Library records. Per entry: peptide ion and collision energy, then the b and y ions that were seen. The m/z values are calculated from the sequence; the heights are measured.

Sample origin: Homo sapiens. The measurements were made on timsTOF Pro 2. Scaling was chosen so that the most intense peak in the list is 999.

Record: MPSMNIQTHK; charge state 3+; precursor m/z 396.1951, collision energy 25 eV
(284.172) 518 (y2)
(370.706) 318 (y6++)
(385.219) 273 (y3)
(436.226) 701 (y7++)
(479.742) 241 (y8++)
(513.278) 506 (y4)
(528.269) 828 (y9++)
(561.216) 449 (b5)
(626.362) 999 (y5)
(674.300) 245 (b6)
(740.405) 400 (y6)
(802.359) 167 (b7)
(871.445) 489 (y7)
(958.477) 995 (y8)

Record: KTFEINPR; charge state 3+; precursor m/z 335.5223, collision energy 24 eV
(230.150) 483 (b2)
(272.172) 999 (y2)
(377.218) 398 (b3)
(386.215) 775 (y3)
(388.208) 563 (y6++)
(499.299) 339 (y4)
(506.261) 716 (b4)
(619.345) 390 (b5)
(628.341) 305 (y5)

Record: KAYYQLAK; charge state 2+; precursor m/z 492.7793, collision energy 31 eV
(459.293) 476 (y4)
(526.266) 632 (b4)
(622.356) 999 (y5)
(654.325) 507 (b5)
(785.419) 390 (y6)
(838.446) 343 (b7)
(856.456) 812 (y7)

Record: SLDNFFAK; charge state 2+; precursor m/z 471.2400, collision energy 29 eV
(201.123) 120 (b2)
(218.150) 126 (y2)
(316.150) 238 (b3)
(365.218) 95 (y3)
(430.193) 116 (b4)
(512.287) 96 (y4)
(577.262) 75 (b5)
(626.330) 167 (y5)
(724.330) 78 (b6)
(741.357) 999 (y6)
(854.441) 90 (y7)

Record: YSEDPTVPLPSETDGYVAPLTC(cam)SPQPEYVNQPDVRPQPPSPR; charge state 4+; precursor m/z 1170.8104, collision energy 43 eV
(495.172) 477 (b4)
(693.273) 594 (b6)
(792.341) 999 (b7)
(934.522) 59 (y8)
(988.503) 313 (y17++)
(1002.478) 490 (b9)
(1052.532) 620 (y18++)
(1099.531) 78 (b10)
(1101.059) 366 (y19++)
(1144.575) 673 (y20++)
(1224.590) 392 (y21++)
(1275.114) 490 (y22++)
(1380.182) 398 (y24++)
(1415.701) 274 (y25++)
(1531.680) 359 (b14)
(1588.701) 59 (b15)

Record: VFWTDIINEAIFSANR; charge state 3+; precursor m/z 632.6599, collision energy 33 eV
(447.231) 359 (y4)
(534.271) 224 (b4)
(594.299) 999 (y5)
(649.298) 142 (b5)
(707.383) 914 (y6)
(762.382) 362 (b6)
(778.421) 123 (y7)
(875.466) 195 (b7)
(907.463) 113 (y8)
(989.509) 271 (b8)
(1021.506) 139 (y9)
(1118.552) 217 (b9)
(1134.590) 180 (y10)
(1189.589) 211 (b10)

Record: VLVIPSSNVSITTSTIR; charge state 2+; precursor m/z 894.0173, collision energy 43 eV
(213.160) 400 (b2)
(312.228) 352 (b3)
(425.312) 368 (b4)
(522.365) 222 (b5)
(577.330) 392 (y5)
(609.397) 267 (b6)
(678.378) 271 (y6)
(878.494) 239 (y8)
(909.540) 409 (b9)
(977.563) 202 (y9)
(996.572) 142 (b10)
(1091.605) 178 (y10)
(1178.638) 295 (y11)
(1265.670) 101 (y12)
(1362.722) 999 (y13)
(1398.784) 36 (b14)
(1475.806) 174 (y14)

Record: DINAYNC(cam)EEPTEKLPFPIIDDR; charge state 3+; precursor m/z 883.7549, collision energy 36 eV
(229.118) 328 (b2)
(290.146) 374 (y2)
(343.161) 301 (b3)
(414.198) 490 (b4)
(486.761) 328 (y8++)
(518.257) 536 (y4)
(577.262) 390 (b5)
(607.351) 328 (y10++)
(671.872) 332 (y11++)
(691.305) 197 (b6)
(728.394) 340 (y6)
(770.922) 235 (y13++)
(835.443) 197 (y14++)
(839.375) 629 (b14++)
(851.335) 262 (b7)
(875.462) 239 (y7)
(899.965) 343 (y15++)
(972.515) 532 (y8)
(979.980) 158 (y16++)
(980.378) 208 (b8)
(1037.001) 340 (y17++)
(1066.504) 77 (b18++)
(1085.599) 328 (y9)
(1109.420) 243 (b9)
(1118.533) 405 (y18++)
(1123.046) 262 (b19++)
(1154.052) 316 (y19++)
(1180.559) 251 (b20++)
(1211.073) 999 (y20++)
(1307.521) 147 (b11)

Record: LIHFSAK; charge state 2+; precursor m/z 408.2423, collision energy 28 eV
(227.175) 528 (b2)
(305.182) 999 (y3)
(364.234) 591 (b3)
(452.250) 597 (y4)
(511.303) 408 (b4)
(589.309) 942 (y5)
(598.335) 352 (b5)
(702.393) 936 (y6)